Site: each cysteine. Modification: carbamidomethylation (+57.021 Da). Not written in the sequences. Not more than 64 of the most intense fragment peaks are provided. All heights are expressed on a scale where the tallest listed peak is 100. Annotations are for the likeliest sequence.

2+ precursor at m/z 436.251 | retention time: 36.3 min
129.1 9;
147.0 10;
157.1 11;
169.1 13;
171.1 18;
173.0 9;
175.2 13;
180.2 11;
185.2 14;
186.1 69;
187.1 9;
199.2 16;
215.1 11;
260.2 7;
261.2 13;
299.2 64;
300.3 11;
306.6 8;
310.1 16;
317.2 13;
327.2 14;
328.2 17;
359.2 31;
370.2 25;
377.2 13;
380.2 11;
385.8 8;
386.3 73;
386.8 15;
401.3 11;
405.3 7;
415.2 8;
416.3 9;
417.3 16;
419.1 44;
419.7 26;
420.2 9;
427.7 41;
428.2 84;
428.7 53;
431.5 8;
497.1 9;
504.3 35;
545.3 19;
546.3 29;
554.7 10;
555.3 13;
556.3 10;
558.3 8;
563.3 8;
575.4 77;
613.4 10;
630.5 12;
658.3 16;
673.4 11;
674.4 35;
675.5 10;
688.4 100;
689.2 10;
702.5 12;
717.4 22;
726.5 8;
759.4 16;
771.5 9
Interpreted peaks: 175.2 y1 +R; 317.2 y3 +AA; 416.3 y4 +V; 545.3 y5 +E; 171.1 b2 +LG; 327.2 b4 +GV; 555.3 b6 +EV; 157.1 y1-H2O; 299.2 y3-H2O
Sequence: LGGVEVAAR
Probability: 0.90
Next best: nothing close
PTMs: none | Molecular formula: C37H66N12O12 | Monoisotopic mass: 870.4923 Da | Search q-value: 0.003 | From protein: Uncharacterized protein (AB1Y20_011896, A0AB34IK74) | Protein positions: 139-147 | Taxon: Prymnesium parvum | Precursor neutral mass: 870.487 Da | Order not fixed by the main ion series: L1-G2, G3-V4

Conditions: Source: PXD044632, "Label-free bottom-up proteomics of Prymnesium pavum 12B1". Sample origin: Prymnesium parvum. Conditions of this sample: strain: 12B1; material: lyophilized cell pellet; extract: tryptic peptides (urea/SDS lysate). Digestion was done with trypsin. Acquisition details: instrument Orbitrap Fusion, fragmentation CID. Low-resolution MS/MS; allow 0.5 m/z on fragment masses.